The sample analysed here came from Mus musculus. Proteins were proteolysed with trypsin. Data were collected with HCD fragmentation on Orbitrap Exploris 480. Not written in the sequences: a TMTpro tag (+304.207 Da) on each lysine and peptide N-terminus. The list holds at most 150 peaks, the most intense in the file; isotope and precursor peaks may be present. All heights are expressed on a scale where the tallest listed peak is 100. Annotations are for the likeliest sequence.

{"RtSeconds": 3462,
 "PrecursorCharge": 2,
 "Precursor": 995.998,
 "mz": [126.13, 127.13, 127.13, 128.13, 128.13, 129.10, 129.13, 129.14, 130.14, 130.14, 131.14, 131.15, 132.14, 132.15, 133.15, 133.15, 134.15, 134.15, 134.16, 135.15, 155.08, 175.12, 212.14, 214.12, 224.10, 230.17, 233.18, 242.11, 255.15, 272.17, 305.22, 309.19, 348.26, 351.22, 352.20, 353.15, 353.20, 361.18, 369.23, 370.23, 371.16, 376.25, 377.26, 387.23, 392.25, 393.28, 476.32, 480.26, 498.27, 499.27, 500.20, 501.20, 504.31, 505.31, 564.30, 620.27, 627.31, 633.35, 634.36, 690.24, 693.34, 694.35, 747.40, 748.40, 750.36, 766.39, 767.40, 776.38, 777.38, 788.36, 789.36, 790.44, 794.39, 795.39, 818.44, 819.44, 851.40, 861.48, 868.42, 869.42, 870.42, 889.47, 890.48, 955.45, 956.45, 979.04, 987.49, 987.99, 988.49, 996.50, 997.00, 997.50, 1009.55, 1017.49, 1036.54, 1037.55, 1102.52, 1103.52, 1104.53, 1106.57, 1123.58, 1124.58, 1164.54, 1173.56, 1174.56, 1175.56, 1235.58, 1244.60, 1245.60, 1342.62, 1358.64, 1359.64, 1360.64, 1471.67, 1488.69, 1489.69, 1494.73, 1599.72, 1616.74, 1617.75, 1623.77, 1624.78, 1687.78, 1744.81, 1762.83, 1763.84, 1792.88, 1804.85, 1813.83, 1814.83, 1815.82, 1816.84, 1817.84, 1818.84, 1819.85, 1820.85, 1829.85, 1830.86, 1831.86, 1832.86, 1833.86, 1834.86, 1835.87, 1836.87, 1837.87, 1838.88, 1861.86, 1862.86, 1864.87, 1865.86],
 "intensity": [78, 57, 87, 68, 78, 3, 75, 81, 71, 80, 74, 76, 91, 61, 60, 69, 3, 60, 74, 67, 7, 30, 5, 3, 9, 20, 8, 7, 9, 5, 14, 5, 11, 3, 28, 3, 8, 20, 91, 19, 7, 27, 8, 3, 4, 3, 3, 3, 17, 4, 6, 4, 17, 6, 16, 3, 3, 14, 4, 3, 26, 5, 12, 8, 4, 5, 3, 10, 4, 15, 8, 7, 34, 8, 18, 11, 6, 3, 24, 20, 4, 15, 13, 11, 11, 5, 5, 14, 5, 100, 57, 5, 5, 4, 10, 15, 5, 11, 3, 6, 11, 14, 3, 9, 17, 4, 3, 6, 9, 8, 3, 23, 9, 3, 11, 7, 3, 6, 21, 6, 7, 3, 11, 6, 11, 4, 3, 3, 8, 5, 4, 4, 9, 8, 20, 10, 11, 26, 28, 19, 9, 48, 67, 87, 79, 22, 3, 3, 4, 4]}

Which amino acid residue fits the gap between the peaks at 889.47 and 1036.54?
Peak-to-peak difference 147.07; matches phenylalanine (F), residue mass 147.07.

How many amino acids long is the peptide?
16 residues.

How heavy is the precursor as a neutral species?
The neutral mass is 1989.981 Da, from (m/z − 1.00728) × 2.

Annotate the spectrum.
mz,ion
126.13,reporter
127.13,reporter
127.13,reporter
128.13,reporter
128.13,reporter
129.13,reporter
129.14,reporter
130.14,reporter
130.14,reporter
131.14,reporter
131.15,reporter
132.14,reporter
132.15,reporter
133.15,reporter
133.15,reporter
134.15,reporter
134.15,reporter
134.16,reporter
135.15,reporter
175.12,y1
224.10,internal SPG-H2O
242.11,internal SPG
255.15,y2-NH3
272.17,y2
305.22,intact tag
348.26,a1
351.22,y3-H2O
352.20,y3-NH3
353.20,y3-NH3 isotope
369.23,y3
370.23,y3 isotope
371.16,internal PGSE
376.25,b1
377.26,b1 isotope
476.32,a2
480.26,y4-H2O
498.27,y4
499.27,y4 isotope
500.20,internal PGSEE
501.20,internal PGSEE isotope
504.31,b2
505.31,b2 isotope
627.31,y5
633.35,b3
634.36,b3 isotope
747.40,b4
748.40,b4 isotope
790.44,a5
818.44,b5
819.44,b5 isotope
851.40,y8-NH3
861.48,a6
868.42,y8
869.42,y8 isotope
870.42,y8 2nd isotope
889.47,b6
890.48,b6 isotope
955.45,y9
956.45,y9 isotope
987.49,p-NH3^2+
1036.54,b7
1102.52,y10
1123.58,b8
1124.58,b8 isotope
1173.56,y11
1244.60,y12
1358.64,y13

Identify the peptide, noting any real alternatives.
{"AQENAAFSPGSEEPPR": 0.99}

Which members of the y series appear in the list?
y1, y2, y3, y4, y5, y8, y9, y10, y11, y12 and y13.

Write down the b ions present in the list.
b1, b2, b3, b4, b5, b6, b7 and b8.

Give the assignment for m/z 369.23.
The identity of the m/z 369.23 peak is y3: the last 3 residues (PPR), charge 1+.